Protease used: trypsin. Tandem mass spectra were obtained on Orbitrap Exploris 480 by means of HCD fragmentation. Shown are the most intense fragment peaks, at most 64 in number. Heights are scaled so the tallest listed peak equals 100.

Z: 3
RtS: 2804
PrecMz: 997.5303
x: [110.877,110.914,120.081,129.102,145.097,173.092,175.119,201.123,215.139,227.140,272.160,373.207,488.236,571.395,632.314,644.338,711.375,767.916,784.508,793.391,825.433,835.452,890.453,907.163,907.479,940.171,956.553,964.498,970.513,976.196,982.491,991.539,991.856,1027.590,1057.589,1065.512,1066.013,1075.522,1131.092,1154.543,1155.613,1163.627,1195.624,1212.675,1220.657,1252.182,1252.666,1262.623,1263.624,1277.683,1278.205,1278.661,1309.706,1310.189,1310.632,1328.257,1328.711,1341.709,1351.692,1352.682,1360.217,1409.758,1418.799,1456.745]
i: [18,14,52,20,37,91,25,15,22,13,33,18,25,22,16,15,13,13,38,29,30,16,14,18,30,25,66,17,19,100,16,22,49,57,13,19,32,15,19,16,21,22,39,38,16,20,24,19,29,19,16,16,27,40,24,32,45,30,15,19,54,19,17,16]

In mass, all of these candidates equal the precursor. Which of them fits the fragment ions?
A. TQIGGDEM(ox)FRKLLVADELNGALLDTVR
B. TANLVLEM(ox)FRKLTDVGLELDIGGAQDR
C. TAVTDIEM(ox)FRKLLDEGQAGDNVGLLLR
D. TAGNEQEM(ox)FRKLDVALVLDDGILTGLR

C: TAVTDIEM(ox)FRKLLDEGQAGDNVGLLLR. Matched fragment ions of the b and y series: 1 for A, 3 for B, 23 for C and 3 for D.

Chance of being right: 99%
Explained peaks: 175.119 is y(1) | 571.395 is y(5) | 784.508 is y(7) | 956.553 is y(9) | 1027.590 is y(10) | 1212.675 is y(12) | 1341.709 is y(13) | 1456.745 is y(14) | 1057.589 is y(19)++ | 1131.092 is y(20)++ | 1195.624 is y(21)++ | 1252.182 is y(22)++ | 1309.706 is y(23)++ | 1360.217 is y(24)++ | 1409.758 is y(25)++ | 173.092 is b(2) | 272.160 is b(3) | 373.207 is b(4) | 488.236 is b(5) | 711.375 is b(12)++ | 767.916 is b(13)++ | 825.433 is b(14)++ | 982.491 is b(17)++ | 1163.627 is y(21)-CH4SO++ | 1277.683 is y(23)-CH4SO++ | 1351.692 is y(24)-NH3++ | 145.097 is a(2) | 976.196 is prec-CH4SO+++ | 991.539 is prec-H2O+++ | 991.856 is prec-NH3+++ | 201.123 is internal VT | 120.081 is imm. F